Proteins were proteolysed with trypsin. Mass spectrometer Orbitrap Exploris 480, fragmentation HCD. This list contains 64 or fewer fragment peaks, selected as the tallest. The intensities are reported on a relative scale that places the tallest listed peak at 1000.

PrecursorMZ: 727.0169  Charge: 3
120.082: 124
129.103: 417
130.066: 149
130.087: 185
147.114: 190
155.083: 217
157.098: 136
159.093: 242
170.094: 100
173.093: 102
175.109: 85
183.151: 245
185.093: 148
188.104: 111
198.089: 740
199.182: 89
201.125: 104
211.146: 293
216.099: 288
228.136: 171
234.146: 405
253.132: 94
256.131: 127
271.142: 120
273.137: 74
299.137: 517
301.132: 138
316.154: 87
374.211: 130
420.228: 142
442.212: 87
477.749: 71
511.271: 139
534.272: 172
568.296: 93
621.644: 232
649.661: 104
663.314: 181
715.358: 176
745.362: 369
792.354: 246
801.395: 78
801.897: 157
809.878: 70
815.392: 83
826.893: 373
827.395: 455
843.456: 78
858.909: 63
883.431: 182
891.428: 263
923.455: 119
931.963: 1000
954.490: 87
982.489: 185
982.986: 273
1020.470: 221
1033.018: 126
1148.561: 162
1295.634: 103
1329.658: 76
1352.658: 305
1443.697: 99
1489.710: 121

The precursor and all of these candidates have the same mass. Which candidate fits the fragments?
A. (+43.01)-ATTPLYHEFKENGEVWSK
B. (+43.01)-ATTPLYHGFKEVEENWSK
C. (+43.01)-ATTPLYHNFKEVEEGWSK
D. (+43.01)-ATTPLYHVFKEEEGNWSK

B ((+43.01)-ATTPLYHGFKEVEENWSK). Ion types: b and y; matched: 13 for A, 19 for B, 13 for C and 14 for D.

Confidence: 85%
Annotation:
mz,ion
147.114,y1
234.146,y2
420.228,y3
534.272,y4
663.314,y5
792.354,y6
891.428,y7
1020.470,y8
1148.561,y9
1295.634,y10
1352.658,y11
1489.710,y12
745.362,y12 2+
826.893,y13 2+
883.431,y14 2+
931.963,y15 2+
621.644,y15 3+
982.489,y16 2+
1033.018,y17 2+
216.099,b2
129.103,y1-H2O
130.087,y1-NH3
923.455,y15-NH3 2+
198.089,b2-H2O
299.137,b3-H2O
188.104,a2
183.151,int. PL-CO
211.146,int. PL
273.137,int. YH-CO
301.132,int. YH
374.211,int. PLY
511.271,int. PLYH
568.296,int. PLYHG
715.358,int. PLYHGF
120.082,imm(F)
159.093,imm(W)
827.395,y13 2+ iso1
982.986,y16 2+ iso1